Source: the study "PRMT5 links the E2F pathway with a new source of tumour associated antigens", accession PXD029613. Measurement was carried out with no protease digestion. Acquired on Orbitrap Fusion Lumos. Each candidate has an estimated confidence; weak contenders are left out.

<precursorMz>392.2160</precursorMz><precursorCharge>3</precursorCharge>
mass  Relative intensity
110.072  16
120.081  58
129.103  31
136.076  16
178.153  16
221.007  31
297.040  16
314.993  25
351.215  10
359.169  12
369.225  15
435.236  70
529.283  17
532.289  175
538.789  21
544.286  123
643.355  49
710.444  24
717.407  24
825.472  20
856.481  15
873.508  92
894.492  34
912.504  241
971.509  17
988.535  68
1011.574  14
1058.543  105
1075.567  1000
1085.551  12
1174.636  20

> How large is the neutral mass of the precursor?
1173.626 Da, which is the difference m/z − 1.00728 multiplied by 3.

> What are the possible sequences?
VSDRGKPPRY (confidence 99%)

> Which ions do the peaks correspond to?
136.076 = immonium Y; 351.215 = internal PPR; 359.169 = internal SDR; 435.236 = y3+; 529.283 = y9-H2O++; 532.289 = y4+; 643.355 = b6+; 717.407 = y6+; 856.481 = y7-NH3+; 873.508 = y7+; 971.509 = y8-NH3+; 988.535 = y8+; 1058.543 = y9-NH3+; 1075.567 = y9+; 1174.636 = p+

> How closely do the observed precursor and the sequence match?
Theory gives m/z 392.2158; the error is then +0.6 ppm.

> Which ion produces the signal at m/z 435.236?
Peak m/z 435.236 -> y3+: the last 3 residues (PRY), charge 1+.